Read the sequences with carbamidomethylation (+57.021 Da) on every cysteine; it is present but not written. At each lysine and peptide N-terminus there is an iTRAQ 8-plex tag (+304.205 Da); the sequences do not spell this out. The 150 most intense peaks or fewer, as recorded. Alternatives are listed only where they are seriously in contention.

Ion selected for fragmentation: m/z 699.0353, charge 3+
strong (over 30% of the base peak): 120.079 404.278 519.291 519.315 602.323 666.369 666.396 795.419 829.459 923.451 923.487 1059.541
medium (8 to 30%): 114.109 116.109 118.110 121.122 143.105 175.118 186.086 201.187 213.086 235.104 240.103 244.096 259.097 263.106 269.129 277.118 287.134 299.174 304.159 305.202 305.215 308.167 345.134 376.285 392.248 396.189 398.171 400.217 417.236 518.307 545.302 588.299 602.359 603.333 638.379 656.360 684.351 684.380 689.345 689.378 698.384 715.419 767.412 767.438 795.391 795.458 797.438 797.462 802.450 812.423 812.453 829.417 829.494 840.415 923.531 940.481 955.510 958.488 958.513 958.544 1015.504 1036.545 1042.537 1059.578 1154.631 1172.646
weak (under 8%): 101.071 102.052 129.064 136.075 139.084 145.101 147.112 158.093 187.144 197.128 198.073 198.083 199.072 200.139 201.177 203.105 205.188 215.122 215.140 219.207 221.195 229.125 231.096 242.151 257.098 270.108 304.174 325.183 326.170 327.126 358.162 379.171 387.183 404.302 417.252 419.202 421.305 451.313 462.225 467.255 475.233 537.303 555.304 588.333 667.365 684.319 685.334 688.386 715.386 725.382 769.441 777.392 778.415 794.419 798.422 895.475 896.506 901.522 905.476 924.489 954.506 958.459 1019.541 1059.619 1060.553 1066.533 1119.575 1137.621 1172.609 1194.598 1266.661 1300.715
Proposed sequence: VDFEQLTENLGQLER (99%)
Calculated monoisotopic mass: 2094.0900 Da | Mass error: -2.8 ppm | Cleavages seen: 14 of 14 | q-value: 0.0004 | Source protein: Formin homology 2 domain containing 1 (FHOD1, A0ABI7W7X1) | Organism: Felis catus | Residues the ladder does not order: none
Ions assigned: imm(Q) 101.071, reporter ion 114.109, reporter ion 116.109, reporter ion 118.110, reporter ion 121.122, y1-NH3 158.093, y1 175.118, int GQ 186.086, int LT-CO 187.144, int LT-H2O 197.128, int TE-H2O 213.086, int LT 215.140, int TE 231.096, int QL 242.151, int FE 277.118, y2-NH3 287.134, y2 304.159, a1 376.285, y3-NH3 400.217, b1 404.278, y3 417.252, b2 519.315, y4 545.302, y5 602.323, a3 638.379, b3 666.369, y6 715.419, b4-H2O 777.392, b4 795.419, y7-NH3 812.423, y7 829.459, a5 895.475, b5-H2O 905.476, b5 923.487, b5 13C 924.489, y8-H2O 940.481, y8 958.488, b6-NH3 1019.541, b6 1036.545, y9-NH3 1042.537, y9 1059.541, y9 13C 1060.553, b7-H2O 1119.575, b7 1137.621, y10-H2O 1154.631, y10 1172.609, b8 1266.661

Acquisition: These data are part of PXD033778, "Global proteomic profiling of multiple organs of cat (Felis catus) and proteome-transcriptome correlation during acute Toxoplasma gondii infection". The sample comes from Felis catus. Recorded for this sample: time: 7 days post-infection. Enzyme: trypsin. The data come from TripleTOF 5600.